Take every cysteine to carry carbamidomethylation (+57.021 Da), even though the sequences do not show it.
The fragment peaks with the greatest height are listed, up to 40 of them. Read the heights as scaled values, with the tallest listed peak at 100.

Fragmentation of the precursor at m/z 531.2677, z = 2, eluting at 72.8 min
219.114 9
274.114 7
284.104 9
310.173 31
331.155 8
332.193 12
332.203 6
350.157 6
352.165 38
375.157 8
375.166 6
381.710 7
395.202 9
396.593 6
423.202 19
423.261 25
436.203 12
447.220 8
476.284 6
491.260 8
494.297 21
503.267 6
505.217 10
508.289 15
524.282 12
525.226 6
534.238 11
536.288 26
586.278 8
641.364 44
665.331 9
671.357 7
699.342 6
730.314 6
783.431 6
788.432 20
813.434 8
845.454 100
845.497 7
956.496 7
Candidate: SEGFFALYK, probability 99%
Modified residues: none
Calculated monoisotopic mass: 1060.5229 Da
Precursor mass error: -2.0 ppm
Share of listed intensity explained: 57%
Backbone bonds with an ion: 6 of 8
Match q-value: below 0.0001
Protein match: Mitochondrial oxaloacetate transport protein (oac1, Q9UTN1)
Species: Schizosaccharomyces pombe
Precursor neutral mass: 1060.521 Da
Explained peaks: 845.45 y7, 641.36 y5, 352.17 internal-GFF, 310.17 y2, 423.26 y3, 494.30 y4, 788.43 y6, 423.20 internal-GFFA, 332.19 internal-FAL, 219.11 internal-FA, 476.28 y4-H2O

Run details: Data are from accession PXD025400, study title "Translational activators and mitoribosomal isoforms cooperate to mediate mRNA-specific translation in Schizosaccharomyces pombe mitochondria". The analysed material came from Schizosaccharomyces pombe 927. The protease used was trypsin. The spectra were recorded on timsTOF Pro.